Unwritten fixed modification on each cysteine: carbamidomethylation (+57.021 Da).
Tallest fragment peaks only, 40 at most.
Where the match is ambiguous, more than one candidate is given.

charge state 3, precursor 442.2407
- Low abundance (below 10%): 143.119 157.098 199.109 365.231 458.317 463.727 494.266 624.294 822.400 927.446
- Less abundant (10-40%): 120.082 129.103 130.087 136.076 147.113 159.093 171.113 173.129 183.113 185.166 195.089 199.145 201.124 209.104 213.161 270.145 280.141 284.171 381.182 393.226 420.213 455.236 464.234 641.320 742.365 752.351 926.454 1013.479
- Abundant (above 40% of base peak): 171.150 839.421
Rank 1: VVISSPTWGNHK (very strong, 99%)
PTMs: none
Chemical formula: C60H93N17O17
Monoisotopic mass: 1323.6935 Da
Matched intensity: 73%
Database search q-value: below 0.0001
Observed mass: 1323.700 Da
Fragment ions: y1 147.113, y2 284.171, y4 455.236, y5 641.320, y6 742.365, y7 839.421, y7^2 420.213, y8 926.454, y8^2 463.727, y9 1013.479, b2 199.145, y1-18 129.103, y1-17 130.087, y3-17 381.182, y5-17 624.294, y7-17 822.400, a2 171.150, int(PT-28) 171.113, int(IS-28) 173.129, int(IS-18) 183.113, int(VI-28) 185.166, int(PT) 199.109, int(IS) 201.124, int(VI) 213.161, Imm-W 159.093

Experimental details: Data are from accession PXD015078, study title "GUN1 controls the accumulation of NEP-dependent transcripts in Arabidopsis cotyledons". Material from Arabidopsis thaliana was analysed. The sample: strain: Col-0; genotype: wild type; material: seedlings (cotyledons); treatment: none (no lincomycin); time: 6 days after sowing; extract: soluble protein fraction. Protein cleavage by trypsin. MS instrument: Q Exactive.